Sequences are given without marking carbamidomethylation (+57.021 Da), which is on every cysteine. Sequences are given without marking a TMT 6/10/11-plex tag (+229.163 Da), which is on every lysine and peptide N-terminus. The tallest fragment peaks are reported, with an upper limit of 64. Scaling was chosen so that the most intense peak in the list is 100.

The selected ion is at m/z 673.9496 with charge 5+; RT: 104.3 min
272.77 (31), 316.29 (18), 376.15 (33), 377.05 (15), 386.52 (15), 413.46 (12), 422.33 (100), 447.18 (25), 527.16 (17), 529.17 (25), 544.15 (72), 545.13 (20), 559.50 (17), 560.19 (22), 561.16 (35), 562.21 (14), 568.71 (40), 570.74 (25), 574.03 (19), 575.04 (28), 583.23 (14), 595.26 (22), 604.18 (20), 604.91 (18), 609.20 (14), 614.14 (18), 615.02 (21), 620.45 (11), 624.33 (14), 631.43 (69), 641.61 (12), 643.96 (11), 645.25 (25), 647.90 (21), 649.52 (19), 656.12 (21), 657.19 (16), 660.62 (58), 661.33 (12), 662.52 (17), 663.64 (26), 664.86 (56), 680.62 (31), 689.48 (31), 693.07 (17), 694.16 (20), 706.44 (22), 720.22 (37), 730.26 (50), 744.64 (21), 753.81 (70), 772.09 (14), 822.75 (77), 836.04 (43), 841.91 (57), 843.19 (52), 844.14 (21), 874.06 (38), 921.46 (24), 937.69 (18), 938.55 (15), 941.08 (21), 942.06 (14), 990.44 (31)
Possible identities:
* SLVQDAPLSDCTETIEGLAEQTFSPAK [near certain]
Modified residues: only the fixed ones
Molecular formula: C140[13C]8H239N33[15N]2O51S
Matched intensity: 31%
Bonds covered: 10 of 26
Protein: Alpha-adducin (Add1, E9Q1K3)
Location: 532-558
Neutral mass: 3364.712 Da
Residues whose order the peaks leave open: S1-V3, Q4-A6, P7-T14, G17-A19, E20-F23
Assigned peaks:
272.77: y3++
316.29: y4++
376.15: y1
447.18: y2
529.17: b3
544.15: y3
545.13: y3 iso1
568.71: y8++
631.43: y4
689.48: y11++
753.81: y12++
843.19: b6
844.14: b6 iso1
874.06: b14++
921.46: b15-H2O++

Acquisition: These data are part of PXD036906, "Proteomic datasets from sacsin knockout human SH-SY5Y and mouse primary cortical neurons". The sample was prepared from Mus musculus. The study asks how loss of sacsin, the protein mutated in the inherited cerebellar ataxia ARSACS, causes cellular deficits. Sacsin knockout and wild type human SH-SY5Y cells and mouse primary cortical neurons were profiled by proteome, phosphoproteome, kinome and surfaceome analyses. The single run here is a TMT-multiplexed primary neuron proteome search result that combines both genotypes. Protein cleavage by trypsin. The spectra were recorded with CID fragmentation. Fragments were measured at unit resolution, so match them within 0.5 m/z.